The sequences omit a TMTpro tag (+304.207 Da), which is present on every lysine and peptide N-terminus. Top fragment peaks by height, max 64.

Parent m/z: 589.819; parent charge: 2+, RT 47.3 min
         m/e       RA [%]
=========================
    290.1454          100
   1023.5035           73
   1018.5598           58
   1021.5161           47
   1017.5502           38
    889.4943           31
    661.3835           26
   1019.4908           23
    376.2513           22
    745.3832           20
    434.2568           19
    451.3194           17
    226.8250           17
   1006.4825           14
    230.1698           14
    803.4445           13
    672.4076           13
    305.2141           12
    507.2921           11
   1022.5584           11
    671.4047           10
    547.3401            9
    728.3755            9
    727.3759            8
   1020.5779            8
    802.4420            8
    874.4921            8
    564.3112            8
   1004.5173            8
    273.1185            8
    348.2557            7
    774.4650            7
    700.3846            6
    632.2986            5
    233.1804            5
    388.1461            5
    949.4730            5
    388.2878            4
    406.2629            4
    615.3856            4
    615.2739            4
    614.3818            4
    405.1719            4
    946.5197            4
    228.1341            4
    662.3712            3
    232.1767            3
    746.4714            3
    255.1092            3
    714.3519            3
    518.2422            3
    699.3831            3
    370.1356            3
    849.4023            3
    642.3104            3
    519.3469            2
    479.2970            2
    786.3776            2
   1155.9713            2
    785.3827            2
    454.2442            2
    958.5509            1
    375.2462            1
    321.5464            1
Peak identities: y2 +DR 290.1454, y3 +D 405.1719, y5 +NI 632.2986, y6 +L 745.3832, b1 +E 434.2568, b2 +L 547.3401, b3 +N 661.3835, b4 +I 774.4650, b5 +D 889.4943, b6 +D 1004.5173, y2-NH3 273.1185, y3-NH3 388.1461, y5-NH3 615.2739, y6-H2O 727.3759, a1 406.2629, a2 519.3469, a4 746.4714, intact tag 305.2141
Putative peptide: ELNIDDR
Match confidence: high
Mods: only the fixed ones | Molecular formula: C43[13C]7H84N12[15N]2O18 | Share of listed intensity explained: 35% | Backbone bonds with an ion: 6 of 6 | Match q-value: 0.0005 | Precursor neutral mass: 1177.623 Da | Residues the ladder does not order: none

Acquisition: Digestion protease: trypsin. The instrument was Orbitrap Fusion Lumos.